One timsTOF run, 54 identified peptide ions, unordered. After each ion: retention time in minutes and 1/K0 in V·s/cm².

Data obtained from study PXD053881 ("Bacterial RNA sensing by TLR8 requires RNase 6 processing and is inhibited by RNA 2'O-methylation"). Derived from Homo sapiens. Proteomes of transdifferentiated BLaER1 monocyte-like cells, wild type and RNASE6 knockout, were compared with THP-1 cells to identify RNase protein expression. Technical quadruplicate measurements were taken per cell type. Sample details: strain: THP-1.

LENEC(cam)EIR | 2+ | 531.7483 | 11.4 min | 0.861
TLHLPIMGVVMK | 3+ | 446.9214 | 73.1 min | 0.731
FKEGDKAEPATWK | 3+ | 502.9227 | 13.2 min | 0.750
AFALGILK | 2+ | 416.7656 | 65.8 min | 0.774
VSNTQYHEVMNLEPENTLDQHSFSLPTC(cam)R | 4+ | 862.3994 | 70.1 min | 0.910
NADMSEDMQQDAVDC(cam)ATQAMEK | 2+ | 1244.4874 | 67.6 min | 1.274
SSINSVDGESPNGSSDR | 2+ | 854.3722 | 14.4 min | 1.023
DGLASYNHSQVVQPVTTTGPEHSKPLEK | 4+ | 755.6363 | 36.7 min | 0.943
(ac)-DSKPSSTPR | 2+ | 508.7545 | 2.8 min | 0.847
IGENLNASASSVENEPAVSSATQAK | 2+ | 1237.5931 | 48.3 min | 1.259
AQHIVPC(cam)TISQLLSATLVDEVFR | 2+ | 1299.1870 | 93.5 min | 1.360
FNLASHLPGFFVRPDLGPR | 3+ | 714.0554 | 79.0 min | 0.946
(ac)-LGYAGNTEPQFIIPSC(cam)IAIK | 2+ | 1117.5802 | 86.3 min | 1.231
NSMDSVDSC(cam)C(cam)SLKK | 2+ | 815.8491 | 14.6 min | 1.058
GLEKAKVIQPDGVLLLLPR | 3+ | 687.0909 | 81.6 min | 0.876
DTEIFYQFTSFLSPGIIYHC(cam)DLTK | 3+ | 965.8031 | 93.6 min | 1.036
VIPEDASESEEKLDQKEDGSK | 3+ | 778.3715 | 23.0 min | 0.987
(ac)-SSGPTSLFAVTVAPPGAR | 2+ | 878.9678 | 79.6 min | 1.222
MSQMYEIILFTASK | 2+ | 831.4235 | 85.6 min | 1.065
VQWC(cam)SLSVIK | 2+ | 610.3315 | 63.3 min | 0.922
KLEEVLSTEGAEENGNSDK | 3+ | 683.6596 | 27.0 min | 0.854
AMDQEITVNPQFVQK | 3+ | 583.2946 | 56.4 min | 0.866
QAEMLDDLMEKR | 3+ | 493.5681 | 51.8 min | 0.789
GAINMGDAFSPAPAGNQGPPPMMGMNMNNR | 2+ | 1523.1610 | 77.6 min | 1.425
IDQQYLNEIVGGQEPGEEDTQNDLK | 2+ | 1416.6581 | 71.8 min | 1.347
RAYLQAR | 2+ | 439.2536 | 6.8 min | 0.786
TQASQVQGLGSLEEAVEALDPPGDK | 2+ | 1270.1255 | 87.6 min | 1.346
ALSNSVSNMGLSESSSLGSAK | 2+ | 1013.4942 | 52.5 min | 1.169
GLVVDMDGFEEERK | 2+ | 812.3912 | 55.5 min | 1.060
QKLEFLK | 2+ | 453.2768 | 24.4 min | 0.853
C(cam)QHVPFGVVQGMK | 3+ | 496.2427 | 40.2 min | 0.749
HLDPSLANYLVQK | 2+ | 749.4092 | 57.6 min | 1.007
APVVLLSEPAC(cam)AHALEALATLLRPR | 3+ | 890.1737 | 91.2 min | 1.126
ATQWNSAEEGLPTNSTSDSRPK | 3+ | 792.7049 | 33.7 min | 1.015
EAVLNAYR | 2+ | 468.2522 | 21.8 min | 0.862
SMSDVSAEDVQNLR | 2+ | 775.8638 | 43.5 min | 1.017
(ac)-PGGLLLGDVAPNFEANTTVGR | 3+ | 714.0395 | 80.4 min | 0.933
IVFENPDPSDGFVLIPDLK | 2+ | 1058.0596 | 88.4 min | 1.190
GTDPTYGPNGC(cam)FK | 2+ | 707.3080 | 26.1 min | 0.945
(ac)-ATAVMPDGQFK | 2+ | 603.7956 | 43.5 min | 0.914
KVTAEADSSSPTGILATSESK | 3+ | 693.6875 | 33.4 min | 0.966
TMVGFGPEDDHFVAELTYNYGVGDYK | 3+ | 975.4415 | 85.2 min | 1.006
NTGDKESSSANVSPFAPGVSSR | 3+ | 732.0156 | 31.1 min | 0.848
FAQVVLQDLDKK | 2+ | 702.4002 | 49.3 min | 1.035
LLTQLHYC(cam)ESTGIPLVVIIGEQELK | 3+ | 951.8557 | 88.0 min | 1.034
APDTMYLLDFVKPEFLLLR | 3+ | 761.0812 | 94.2 min | 0.927
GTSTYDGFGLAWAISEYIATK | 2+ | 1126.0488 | 94.9 min | 1.231
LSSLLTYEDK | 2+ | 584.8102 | 49.3 min | 0.917
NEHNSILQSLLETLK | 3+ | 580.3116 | 86.8 min | 0.829
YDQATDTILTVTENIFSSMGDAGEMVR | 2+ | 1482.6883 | 95.3 min | 1.445
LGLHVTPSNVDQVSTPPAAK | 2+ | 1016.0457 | 46.8 min | 1.130
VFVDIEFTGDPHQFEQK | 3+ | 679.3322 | 70.8 min | 0.900
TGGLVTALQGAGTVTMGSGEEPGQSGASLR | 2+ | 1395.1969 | 71.9 min | 1.370
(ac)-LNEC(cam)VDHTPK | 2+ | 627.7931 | 14.7 min | 0.935